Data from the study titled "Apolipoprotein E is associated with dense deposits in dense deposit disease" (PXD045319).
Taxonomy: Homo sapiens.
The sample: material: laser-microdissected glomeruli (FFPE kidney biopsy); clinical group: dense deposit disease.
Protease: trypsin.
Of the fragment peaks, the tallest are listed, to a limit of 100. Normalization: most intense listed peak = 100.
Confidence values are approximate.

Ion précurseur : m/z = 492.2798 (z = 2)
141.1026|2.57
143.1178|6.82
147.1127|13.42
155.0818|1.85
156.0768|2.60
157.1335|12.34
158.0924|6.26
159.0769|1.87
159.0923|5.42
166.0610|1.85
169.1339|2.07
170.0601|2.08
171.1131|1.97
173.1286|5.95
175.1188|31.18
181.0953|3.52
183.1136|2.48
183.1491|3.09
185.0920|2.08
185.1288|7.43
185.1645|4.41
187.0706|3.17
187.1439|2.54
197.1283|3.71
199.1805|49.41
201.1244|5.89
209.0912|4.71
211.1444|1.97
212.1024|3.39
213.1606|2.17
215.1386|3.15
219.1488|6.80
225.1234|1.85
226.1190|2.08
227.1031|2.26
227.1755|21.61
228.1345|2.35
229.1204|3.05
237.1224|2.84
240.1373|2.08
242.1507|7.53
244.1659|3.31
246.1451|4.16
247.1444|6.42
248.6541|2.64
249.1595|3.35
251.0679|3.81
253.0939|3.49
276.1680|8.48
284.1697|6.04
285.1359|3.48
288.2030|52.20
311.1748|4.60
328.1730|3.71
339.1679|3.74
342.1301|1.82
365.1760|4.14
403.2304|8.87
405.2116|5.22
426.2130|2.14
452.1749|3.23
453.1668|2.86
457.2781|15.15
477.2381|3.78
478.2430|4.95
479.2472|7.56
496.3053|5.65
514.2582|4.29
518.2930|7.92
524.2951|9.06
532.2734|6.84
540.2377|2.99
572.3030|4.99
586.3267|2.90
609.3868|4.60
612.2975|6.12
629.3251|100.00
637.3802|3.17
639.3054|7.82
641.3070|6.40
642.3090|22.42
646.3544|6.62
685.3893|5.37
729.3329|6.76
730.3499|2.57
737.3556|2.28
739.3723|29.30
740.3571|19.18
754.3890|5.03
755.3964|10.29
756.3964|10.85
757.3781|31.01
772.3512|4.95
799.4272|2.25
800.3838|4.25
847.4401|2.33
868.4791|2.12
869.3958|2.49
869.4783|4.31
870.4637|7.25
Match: LLQPEDLR (prob. 50%); LIQPEDLR (prob. 50%)
The I/L forms fit the peaks equally well.
Observed mass: 982.545 Da
Peak assignments (first sequence): y5 = 629.3251, y2 = 288.2030, a2 = 199.1805, y1 = 175.1188, y6 = 757.3781, y6-H2O = 739.3723, b2 = 227.1755, y6-NH3 = 740.3571, y3 = 403.2304, internal LQ = 242.1507, y7 = 870.4637, y4 = 532.2734, y1-NH3 = 158.0924, y5-NH3 = 612.2975, internal DL-CO = 201.1244, internal PE-H2O = 209.0912, y4-H2O = 514.2582, internal DL = 229.1204, internal PE = 227.1031, internal QP = 226.1190, internal PED = 342.1301